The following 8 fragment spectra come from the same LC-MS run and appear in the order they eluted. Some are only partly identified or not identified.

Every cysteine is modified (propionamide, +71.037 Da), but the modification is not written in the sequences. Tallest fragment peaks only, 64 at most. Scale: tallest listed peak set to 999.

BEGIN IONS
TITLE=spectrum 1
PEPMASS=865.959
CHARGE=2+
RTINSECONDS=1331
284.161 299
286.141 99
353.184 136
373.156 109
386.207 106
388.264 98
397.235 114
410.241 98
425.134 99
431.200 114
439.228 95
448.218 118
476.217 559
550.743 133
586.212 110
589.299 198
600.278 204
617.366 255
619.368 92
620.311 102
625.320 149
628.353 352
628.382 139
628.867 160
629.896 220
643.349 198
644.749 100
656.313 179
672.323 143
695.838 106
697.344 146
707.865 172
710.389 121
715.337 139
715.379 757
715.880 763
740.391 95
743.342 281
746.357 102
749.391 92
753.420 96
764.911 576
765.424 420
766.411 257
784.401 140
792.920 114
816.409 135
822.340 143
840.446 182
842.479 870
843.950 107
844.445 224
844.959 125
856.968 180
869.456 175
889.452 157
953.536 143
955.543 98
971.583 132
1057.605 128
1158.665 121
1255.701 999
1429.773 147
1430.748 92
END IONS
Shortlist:
1. TTVCPTSKPQTQGLAK | 99%
Modified residues: only the fixed ones
Peaks accounted for: b3-H2O at 284.161 | PTS internal at 286.141 | CPT internal at 373.156 | b4 at 476.217 | y6 at 617.366 | y12^2+ at 628.353 | b6-H2O at 656.313 | b12^2+ at 672.323 | y13^2+ at 715.379 | y13^2+ isotope at 715.880 | b7-H2O at 743.342 | y14^2+ at 764.911 | b15-NH3^2+ at 784.401 | b15^2+ at 792.920 | y8 at 842.479 | precursor-H2O^2+ at 856.968 | b8 at 889.452 | y9-NH3 at 953.536 | y10 at 1057.605 | y11 at 1158.665 | y12 at 1255.701 | y13 at 1429.773

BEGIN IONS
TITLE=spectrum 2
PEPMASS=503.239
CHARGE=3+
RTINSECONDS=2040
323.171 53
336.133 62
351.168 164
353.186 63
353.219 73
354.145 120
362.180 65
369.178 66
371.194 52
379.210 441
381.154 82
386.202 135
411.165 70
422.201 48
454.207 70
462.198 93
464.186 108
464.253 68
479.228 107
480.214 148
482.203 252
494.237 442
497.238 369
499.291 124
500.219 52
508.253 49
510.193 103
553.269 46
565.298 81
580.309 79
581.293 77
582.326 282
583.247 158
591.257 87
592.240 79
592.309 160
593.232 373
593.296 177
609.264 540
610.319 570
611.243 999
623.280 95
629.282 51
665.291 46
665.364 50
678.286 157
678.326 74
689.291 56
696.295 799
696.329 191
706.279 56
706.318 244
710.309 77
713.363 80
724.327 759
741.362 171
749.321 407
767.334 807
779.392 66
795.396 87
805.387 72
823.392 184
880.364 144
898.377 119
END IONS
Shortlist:
1. [Glu->pyro-Glu]-EKEQLMASDDFGR | 70%
Peaks accounted for: b3-H2O at 351.168 | EQL-H2O internal at 353.186 | y3-NH3 at 362.180 | b3 at 369.178 | EQL internal at 371.194 | y3 at 379.210 | KEQ internal at 386.202 | b4-H2O at 479.228 | b4-NH3 at 480.214 | y4 at 494.237 | b4 at 497.238 | KEQL internal at 499.291 | a5 at 582.326 | y5-H2O at 591.257 | y5-NH3 at 592.240 | b5-H2O at 592.309 | b5-NH3 at 593.296 | y5 at 609.264 | b5 at 610.319 | y6-H2O at 678.286 | y6 at 696.295 | a6 at 713.363 | b6 at 741.362 | y7-H2O at 749.321 | y7 at 767.334 | y8-H2O at 880.364 | y8 at 898.377

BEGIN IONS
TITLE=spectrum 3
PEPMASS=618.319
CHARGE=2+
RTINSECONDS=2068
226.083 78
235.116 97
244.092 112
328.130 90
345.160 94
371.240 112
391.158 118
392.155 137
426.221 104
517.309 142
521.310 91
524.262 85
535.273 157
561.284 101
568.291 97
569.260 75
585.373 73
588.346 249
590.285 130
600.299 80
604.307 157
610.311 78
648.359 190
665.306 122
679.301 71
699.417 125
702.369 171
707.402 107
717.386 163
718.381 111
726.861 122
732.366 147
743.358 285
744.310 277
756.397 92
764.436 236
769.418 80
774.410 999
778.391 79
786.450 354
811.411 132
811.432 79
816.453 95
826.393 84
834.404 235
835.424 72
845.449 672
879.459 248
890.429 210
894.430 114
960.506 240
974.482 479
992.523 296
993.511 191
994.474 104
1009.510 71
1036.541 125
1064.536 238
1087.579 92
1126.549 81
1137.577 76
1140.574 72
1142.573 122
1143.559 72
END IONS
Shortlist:
1. VAGQDGSVVQFK isolated at M+1 | 60%
Peaks accounted for: y4 at 521.310 | y10-NH3^2+ at 524.262 | y11^2+ at 568.291 | y6 at 707.402 | y7 at 764.436 | y8 at 879.459 | y10 at 1064.536

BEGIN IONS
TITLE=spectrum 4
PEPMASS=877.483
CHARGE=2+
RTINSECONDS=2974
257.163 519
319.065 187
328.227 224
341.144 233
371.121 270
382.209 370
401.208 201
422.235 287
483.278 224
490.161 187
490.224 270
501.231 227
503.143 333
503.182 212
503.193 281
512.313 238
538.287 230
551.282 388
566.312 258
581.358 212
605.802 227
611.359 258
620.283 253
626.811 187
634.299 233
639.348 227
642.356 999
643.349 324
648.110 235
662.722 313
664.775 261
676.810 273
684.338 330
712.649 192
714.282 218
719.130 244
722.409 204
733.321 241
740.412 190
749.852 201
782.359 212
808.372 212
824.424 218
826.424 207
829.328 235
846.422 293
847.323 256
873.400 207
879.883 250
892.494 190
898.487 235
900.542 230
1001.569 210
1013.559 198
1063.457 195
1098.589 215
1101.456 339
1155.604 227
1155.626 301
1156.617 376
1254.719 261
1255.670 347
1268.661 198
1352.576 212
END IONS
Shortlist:
1. VR[Deamidated]AATVGSLAGQPLQER | 35%
Peaks accounted for: b2 at 257.163 | b4-NH3 at 382.209 | b7-NH3 at 639.348 | y5 at 642.356 | y15-H2O^2+ at 740.412 | y8 at 898.487 | y10 at 1098.589 | y11 at 1155.604

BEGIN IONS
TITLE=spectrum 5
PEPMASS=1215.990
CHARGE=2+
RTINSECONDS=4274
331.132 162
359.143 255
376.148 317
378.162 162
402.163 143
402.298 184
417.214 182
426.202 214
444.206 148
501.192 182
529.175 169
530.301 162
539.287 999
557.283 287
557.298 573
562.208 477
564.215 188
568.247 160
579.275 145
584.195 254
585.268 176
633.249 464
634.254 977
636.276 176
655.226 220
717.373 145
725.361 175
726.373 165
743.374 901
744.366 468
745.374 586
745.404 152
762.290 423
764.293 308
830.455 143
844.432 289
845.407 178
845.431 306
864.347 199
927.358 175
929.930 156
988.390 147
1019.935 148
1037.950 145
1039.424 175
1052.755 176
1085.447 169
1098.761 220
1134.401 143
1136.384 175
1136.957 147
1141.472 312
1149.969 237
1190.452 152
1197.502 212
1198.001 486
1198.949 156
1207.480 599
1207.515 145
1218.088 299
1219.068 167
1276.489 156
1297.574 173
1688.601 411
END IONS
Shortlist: no reliable match

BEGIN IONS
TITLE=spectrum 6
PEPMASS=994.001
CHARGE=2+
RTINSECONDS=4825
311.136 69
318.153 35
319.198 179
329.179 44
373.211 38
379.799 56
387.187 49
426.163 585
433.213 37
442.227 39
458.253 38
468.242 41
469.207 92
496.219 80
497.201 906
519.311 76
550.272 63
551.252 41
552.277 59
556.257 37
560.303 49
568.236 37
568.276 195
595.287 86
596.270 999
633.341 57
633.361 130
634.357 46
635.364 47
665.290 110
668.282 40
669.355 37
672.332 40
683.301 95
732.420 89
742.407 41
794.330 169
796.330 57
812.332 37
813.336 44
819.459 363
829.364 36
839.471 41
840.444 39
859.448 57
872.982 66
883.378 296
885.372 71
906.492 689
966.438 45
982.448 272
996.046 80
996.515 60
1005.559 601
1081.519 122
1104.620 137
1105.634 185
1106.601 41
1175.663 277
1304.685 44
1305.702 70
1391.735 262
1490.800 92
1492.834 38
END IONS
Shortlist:
1. EQAN[Ammonia-loss]AVSEAVVSSVNTVATK | 70%
Peaks accounted for: b3-H2O at 311.136 | y3 at 319.198 | VVSS internal at 373.211 | AVSE internal at 387.187 | b4 at 426.163 | a5 at 469.207 | b5 at 497.201 | y5 at 519.311 | a6 at 568.276 | b6 at 596.270 | y6 at 633.361 | b7-H2O at 665.290 | b7 at 683.301 | y7 at 732.420 | b8-H2O at 794.330 | b8 at 812.332 | y8 at 819.459 | b9 at 883.378 | y9 at 906.492 | b10 at 982.448 | y10 at 1005.559 | b11 at 1081.519 | y11 at 1104.620 | y12 at 1175.663 | y13 at 1304.685 | y14 at 1391.735 | y15 at 1490.800

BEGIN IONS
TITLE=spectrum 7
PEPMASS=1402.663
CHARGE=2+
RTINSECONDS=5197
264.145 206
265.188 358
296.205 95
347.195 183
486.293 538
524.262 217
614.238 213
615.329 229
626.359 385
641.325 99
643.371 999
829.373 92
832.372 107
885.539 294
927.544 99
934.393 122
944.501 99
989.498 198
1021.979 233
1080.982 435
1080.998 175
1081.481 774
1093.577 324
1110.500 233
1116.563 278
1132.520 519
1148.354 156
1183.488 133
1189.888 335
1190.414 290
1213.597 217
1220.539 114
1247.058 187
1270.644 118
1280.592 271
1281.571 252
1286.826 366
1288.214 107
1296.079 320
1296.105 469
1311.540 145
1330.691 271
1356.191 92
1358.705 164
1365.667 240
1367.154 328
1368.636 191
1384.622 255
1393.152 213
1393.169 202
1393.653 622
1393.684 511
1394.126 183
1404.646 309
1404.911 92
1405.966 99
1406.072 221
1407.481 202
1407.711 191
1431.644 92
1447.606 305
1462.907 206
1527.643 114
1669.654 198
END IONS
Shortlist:
1. LTVIDTPGFGDQINN[Deamidated]ENCWEPIEK | 20%
2. LTVIDTPGFGDQINNEN[Deamidated]CWEPIEK | 15%
3. LTVIDTPGFGDQIN[Deamidated]NENCWEPIEK | 15%
These differ only in where the modification sits.
Peaks accounted for (top candidate): y4 at 486.293 | y5 at 615.329 | b6 at 643.371 | b9 at 944.501 | y18^2+ at 1081.481 | b11 at 1116.563 | precursor-H2O^2+ at 1393.653 | precursor-NH3^2+ at 1394.126 | y11 at 1447.606

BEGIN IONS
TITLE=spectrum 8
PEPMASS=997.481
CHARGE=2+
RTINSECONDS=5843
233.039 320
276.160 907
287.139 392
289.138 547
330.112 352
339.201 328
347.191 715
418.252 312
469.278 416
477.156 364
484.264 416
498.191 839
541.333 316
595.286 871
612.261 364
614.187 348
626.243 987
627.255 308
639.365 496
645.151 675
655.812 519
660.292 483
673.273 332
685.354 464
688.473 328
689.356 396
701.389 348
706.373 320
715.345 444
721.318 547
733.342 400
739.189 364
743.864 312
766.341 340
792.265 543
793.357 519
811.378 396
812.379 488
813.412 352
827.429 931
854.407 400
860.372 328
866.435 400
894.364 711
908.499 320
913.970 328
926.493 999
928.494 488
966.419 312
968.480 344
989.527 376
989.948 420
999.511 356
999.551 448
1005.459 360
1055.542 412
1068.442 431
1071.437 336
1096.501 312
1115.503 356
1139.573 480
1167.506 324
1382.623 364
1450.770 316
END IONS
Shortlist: unidentified

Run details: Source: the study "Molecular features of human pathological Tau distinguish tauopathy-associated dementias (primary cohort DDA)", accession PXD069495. Sample organism: Homo sapiens. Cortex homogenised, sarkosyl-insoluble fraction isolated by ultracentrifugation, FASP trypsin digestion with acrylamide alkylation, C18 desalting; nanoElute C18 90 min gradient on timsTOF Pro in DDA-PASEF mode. Recorded for this sample: material: cerebral cortex; clinical group: Alzheimer disease; extract: sarkosyl-insoluble fraction. Peptides were generated by digestion with trypsin. Instrument of acquisition: timsTOF Pro.